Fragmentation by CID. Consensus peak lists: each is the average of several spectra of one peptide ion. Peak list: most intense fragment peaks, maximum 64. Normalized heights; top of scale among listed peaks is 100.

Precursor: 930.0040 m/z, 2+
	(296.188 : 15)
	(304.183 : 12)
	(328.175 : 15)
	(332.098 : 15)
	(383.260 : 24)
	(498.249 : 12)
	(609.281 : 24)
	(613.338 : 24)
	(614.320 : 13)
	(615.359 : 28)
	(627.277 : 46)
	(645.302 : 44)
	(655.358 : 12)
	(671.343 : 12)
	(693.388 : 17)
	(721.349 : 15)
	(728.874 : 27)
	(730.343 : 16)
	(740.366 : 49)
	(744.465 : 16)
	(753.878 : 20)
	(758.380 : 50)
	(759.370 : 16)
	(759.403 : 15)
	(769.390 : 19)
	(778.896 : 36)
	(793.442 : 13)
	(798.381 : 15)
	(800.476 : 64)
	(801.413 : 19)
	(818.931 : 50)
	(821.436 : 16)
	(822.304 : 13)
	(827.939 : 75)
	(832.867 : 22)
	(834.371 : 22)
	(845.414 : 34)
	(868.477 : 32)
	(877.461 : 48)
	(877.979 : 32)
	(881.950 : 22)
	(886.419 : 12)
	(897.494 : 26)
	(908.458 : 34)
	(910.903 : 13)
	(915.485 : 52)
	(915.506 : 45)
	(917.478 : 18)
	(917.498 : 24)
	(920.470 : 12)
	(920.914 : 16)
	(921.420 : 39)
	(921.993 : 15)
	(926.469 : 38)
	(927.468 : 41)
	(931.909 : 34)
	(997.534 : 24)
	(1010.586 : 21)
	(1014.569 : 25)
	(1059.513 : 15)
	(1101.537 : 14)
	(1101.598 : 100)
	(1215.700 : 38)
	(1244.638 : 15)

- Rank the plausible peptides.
  IVDDTTISVDGKPITVVS (confidence 99%)

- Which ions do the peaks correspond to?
  304.183 [y3 +VVS], 615.359 [y6 +PIT], 800.476 [y8 +GK], 915.506 [y9 +D], 1014.569 [y10 +V], 1101.598 [y11 +S], 328.175 [b3 +IVD], 645.302 [b6 +DTT], 758.380 [b7 +I], 845.414 [b8 +S], 1059.513 [b10 +VD], 1244.638 [b12 +GK], 671.343 [b13^2+ +P], 827.939 [b16^2+ +ITV], 877.461 [b17^2+ +V], 897.494 [y9-18], 997.534 [y10-17], 627.277 [b6-18], 740.366 [b7-18], 926.469 [b9-18], 769.390 [b15-18^2+], 818.931 [b16-18^2+], 868.477 [b17-18^2+], 927.468 [b9-18 isotope]

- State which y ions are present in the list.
  y3, y6, y8, y9, y10 and y11.

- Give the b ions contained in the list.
  b3, b6, b7, b8, b10, b12, b13, b16 and b17.

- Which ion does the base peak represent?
  What appears at m/z 1101.598 is y11, namely the last 11 residues (SVDGKPITVVS), charge 1+.